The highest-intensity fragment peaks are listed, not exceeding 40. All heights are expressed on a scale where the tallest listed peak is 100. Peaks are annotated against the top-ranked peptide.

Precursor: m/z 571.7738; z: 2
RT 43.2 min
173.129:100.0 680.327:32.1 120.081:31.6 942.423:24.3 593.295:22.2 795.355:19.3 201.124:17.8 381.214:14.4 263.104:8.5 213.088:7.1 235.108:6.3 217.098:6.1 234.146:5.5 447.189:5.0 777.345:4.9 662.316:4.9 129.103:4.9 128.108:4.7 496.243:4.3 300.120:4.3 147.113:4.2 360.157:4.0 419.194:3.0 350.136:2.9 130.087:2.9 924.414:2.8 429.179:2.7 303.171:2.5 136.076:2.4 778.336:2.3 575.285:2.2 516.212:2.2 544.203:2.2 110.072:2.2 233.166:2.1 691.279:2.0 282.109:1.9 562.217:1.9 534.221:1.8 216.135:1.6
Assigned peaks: 173.129 a2+, 680.327 y6+, 120.081 Imm-F, 942.423 y8+, 593.295 y5+, 795.355 y7+, 201.124 b2+, 381.214 y3+, 263.104 int FD, 213.088 int PD, 235.108 int FS, 217.098 int FS-H2O, 234.146 y2+, 447.189 int FDSP, 777.345 y7-H2O+, 662.316 y6-H2O+, 129.103 y1-H2O+, 496.243 y4+, 300.120 int DSP, 147.113 y1+, 360.157 int PDF, 350.136 int FDS, 130.087 y1-NH3+, 924.414 y8-H2O+, 575.285 y5-H2O+, 282.109 int DSP-H2O, 216.135 y2-H2O+
Proposed sequence: SLFDSPDFSK
Certainty: 99%
Modifications: none
Chemical formula: C52H75N11O18
From protein: Pigment epithelium-derived factor (SERPINF1, P36955)
Protein positions: 336-345
Species: Homo sapiens
Observed mass: 1141.533 Da
Order not fixed by the main ion series: S1-L2

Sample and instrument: Sample from Homo sapiens. Spectra were acquired by HCD fragmentation.